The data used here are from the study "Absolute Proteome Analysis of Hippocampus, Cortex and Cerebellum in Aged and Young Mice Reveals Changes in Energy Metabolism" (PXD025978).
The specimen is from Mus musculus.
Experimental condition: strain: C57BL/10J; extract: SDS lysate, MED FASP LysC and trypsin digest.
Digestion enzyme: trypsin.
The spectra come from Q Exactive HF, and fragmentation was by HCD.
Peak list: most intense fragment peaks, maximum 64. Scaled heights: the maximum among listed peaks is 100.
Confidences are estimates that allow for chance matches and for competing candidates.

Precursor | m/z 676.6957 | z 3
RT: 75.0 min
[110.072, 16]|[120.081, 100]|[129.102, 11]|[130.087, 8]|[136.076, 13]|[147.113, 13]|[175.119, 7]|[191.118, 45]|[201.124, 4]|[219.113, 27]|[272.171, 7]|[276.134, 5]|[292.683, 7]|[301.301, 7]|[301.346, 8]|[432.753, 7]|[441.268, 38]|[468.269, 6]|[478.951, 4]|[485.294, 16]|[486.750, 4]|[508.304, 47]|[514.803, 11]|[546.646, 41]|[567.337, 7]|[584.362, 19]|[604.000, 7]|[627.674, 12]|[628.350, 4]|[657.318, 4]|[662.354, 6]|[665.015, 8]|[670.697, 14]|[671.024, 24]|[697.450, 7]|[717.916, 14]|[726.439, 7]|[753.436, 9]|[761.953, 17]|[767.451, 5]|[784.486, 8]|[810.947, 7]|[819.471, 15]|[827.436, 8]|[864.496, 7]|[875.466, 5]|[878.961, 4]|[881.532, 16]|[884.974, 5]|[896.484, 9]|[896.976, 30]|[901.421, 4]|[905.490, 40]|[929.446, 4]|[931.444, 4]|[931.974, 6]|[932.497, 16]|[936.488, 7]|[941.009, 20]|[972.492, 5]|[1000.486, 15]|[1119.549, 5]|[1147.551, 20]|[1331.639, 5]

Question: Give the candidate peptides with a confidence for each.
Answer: FAGDDAPRAVFPSIVGRPR
Est. probability: 0.99

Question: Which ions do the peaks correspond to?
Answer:
120.081 Imm-F
191.118 a(2)
905.490 y(17) 2+
441.268 y(8) 2+
896.976 y(17)-NH3 2+
219.113 b(2)
671.024 p-NH3 3+
1147.551 b(11)
941.009 y(18) 2+
584.362 y(5)
761.953 y(14) 2+
485.294 y(4)
881.532 y(8)
932.497 y(18)-NH3 2+
1000.486 b(10)
819.471 y(15) 2+
670.697 p-H2O 3+
717.916 y(13)-NH3 2+
627.674 y(18) 3+
514.803 y(9) 2+
753.436 y(14)-NH3 2+
896.484 y(17)-H2O 2+
784.486 y(7)
726.439 y(13) 2+
864.496 y(8)-NH3
810.947 y(15)-NH3 2+
292.683 y(5) 2+
272.171 y(2)
697.450 y(6)
567.337 y(5)-NH3
432.753 y(8)-NH3 2+
175.119 y(1)
604.000 y(17) 3+
468.269 y(4)-NH3
276.134 b(3)
767.451 y(7)-NH3
1331.639 b(13)
972.492 a(10)
657.318 b(13)-H2O 2+
201.124 internal SI
878.961 b(17) 2+
901.421 b(9)